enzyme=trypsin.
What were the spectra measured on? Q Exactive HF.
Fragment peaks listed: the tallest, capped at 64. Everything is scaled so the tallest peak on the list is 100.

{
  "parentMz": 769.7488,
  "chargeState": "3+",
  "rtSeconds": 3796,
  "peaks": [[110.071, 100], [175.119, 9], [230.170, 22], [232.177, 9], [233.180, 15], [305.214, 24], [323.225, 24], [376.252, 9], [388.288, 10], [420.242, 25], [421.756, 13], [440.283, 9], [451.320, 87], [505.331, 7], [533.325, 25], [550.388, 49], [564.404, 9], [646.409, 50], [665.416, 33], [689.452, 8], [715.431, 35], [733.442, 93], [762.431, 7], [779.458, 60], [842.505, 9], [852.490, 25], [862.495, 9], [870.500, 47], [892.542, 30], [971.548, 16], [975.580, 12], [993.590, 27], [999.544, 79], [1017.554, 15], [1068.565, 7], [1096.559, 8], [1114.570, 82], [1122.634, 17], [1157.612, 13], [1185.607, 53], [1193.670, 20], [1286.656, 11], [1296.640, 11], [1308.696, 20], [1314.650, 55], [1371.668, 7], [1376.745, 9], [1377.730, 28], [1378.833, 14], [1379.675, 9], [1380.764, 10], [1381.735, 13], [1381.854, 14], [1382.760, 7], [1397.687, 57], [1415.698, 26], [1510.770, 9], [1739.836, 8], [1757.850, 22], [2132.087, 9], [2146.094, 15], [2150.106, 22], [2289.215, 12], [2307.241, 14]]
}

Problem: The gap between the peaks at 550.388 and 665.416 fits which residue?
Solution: A residue mass of 115.027, that of aspartate (D), matches the observed gap of 115.028.

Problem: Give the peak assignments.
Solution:
| m/z | ion |
|---|---|
| 110.07 | immonium H |
| 305.21 | whole tag |
| 420.24 | b1 |
| 451.32 | y1 |
| 505.33 | a2 |
| 533.33 | b2 |
| 550.39 | y2 |
| 646.41 | b3 |
| 665.42 | y3 |
| 715.43 | b4-H2O |
| 733.44 | b4 |
| 762.43 | y4-NH3 |
| 779.46 | y4 |
| 842.51 | a5 |
| 852.49 | b5-H2O |
| 870.50 | b5 |
| 892.54 | y5 |
| 971.55 | a6 |
| 975.58 | y6-H2O |
| 993.59 | y6 |
| 999.54 | b6 |
| 1096.56 | b7-H2O |
| 1114.57 | b7 |
| 1122.63 | y7 |
| 1157.61 | a8 |
| 1185.61 | b8 |
| 1193.67 | y8 |
| 1286.66 | a9 |
| 1296.64 | b9-H2O |
| 1308.70 | y9 |
| 1314.65 | b9 |
| 1397.69 | b10-H2O |
| 1415.70 | b10 |
| 1510.77 | b11-H2O |
| 1739.84 | b13-H2O |
| 1757.85 | b13 |
| 2307.24 | prec |

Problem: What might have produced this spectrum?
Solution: [TMTpro]-DLLSHEN[Deamidated]AETLNDVK[TMTpro]
Assignment confidence: 0.99

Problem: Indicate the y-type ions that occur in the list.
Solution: y1, y2, y3, y4, y5, y6, y7, y8 and y9.

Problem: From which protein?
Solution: Calcium uniporter protein (Mcu, A6K3V1), residues 165 to 179.

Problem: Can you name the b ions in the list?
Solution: b1, b2, b3, b4, b5, b6, b7, b8, b9, b10 and b13.